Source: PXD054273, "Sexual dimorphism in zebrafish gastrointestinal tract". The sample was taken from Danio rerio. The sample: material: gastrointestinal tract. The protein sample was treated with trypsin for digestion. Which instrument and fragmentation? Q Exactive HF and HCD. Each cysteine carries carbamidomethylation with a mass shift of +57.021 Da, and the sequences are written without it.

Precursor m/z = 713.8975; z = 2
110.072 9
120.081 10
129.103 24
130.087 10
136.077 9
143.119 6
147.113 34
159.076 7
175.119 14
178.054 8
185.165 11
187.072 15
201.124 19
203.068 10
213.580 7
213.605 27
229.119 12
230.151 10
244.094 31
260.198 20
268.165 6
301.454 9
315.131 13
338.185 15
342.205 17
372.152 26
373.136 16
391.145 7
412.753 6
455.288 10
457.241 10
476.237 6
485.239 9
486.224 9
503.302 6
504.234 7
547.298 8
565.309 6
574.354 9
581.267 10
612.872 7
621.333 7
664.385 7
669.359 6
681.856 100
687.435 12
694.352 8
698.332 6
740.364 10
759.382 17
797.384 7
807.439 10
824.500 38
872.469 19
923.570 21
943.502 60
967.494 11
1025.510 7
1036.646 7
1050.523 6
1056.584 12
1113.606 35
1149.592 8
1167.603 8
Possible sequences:
* SDSTLVHINTVIK [almost certain]
Taxon: Danio rerio
Peak annotations:
110.072 9 H immonium
120.081 10 n/a
129.103 24 y1-H2O
130.087 10 y1-NH3
136.077 9 n/a
143.119 6 n/a
147.113 34 y1
159.076 7 n/a
175.119 14 n/a
178.054 8 n/a
185.165 11 n/a
187.072 15 n/a
201.124 19 n/a
203.068 10 b2
213.580 7 n/a
213.605 27 n/a
229.119 12 n/a
230.151 10 n/a
244.094 31 n/a
260.198 20 y2
268.165 6 n/a
301.454 9 n/a
315.131 13 n/a
338.185 15 n/a
342.205 17 n/a
372.152 26 n/a
373.136 16 b4-H2O
391.145 7 b4
412.753 6 y7 2+
455.288 10 n/a
457.241 10 n/a
476.237 6 a5
485.239 9 n/a
486.224 9 b5-H2O
503.302 6 n/a
504.234 7 b5
547.298 8 n/a
565.309 6 n/a
574.354 9 y5
581.267 10 n/a
612.872 7 y11 2+
621.333 7 n/a
664.385 7 n/a
669.359 6 n/a
681.856 100 n/a
687.435 12 y6
694.352 8 n/a
698.332 6 n/a
740.364 10 b7
759.382 17 n/a
797.384 7 n/a
807.439 10 n/a
824.500 38 y7
872.469 19 n/a
923.570 21 y8
943.502 60 n/a
967.494 11 b9
1025.510 7 n/a
1036.646 7 y9
1050.523 6 b10-H2O
1056.584 12 n/a
1113.606 35 n/a
1149.592 8 b11-H2O
1167.603 8 b11